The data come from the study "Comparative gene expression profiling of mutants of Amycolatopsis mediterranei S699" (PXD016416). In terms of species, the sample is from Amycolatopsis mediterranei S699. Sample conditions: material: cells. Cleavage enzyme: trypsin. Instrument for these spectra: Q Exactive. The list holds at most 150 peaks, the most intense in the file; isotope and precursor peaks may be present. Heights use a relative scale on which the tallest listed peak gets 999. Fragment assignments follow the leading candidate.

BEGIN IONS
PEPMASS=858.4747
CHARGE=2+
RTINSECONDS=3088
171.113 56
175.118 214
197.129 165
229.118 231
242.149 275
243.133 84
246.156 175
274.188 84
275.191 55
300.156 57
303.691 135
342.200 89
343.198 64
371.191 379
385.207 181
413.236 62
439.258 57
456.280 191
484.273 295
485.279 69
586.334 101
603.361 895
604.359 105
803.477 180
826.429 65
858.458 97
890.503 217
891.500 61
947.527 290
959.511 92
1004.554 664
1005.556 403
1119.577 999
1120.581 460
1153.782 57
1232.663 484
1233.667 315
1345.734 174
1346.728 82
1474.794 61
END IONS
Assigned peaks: 175.118 -> y1 +R; 246.156 -> y2 +A; 603.361 -> y5 +PFI; 803.477 -> y7 +TV; 890.503 -> y8 +S; 947.527 -> y9 +G; 1004.554 -> y10 +G; 1119.577 -> y11 +D; 1232.663 -> y12 +L; 1345.734 -> y13 +L; 1474.794 -> y14 +E; 242.149 -> b3 +AAV; 371.191 -> b4 +E; 484.273 -> b5 +L; 826.429 -> b9; 586.334 -> y5-NH3; 343.198 -> a4; 456.280 -> a5; 171.113 -> int. AV; 197.129 -> int. VP; 229.118 -> int. VE; 243.133 -> int. EL; 300.156 -> int. AVE; 342.200 -> int. VEL; 385.207 -> int. STVP; 413.236 -> int. AVEL; 485.279 -> b5 isotope; 604.359 -> y5 isotope; 891.500 -> y8 isotope; 1005.556 -> y10 isotope; 1120.581 -> y11 isotope; 1233.667 -> y12 isotope; 1346.728 -> y13 isotope
Top hit: AAVELLDGGSTVPFIAR (0.99)
Mods: none; Error: +5.5 ppm; Backbone bonds with an ion: 11 of 16; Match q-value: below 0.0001; Protein match: Transcriptional accessory protein (RAM_07875, A0A9R0U717); Position in protein: 22-38; Neutral mass: 1714.935 Da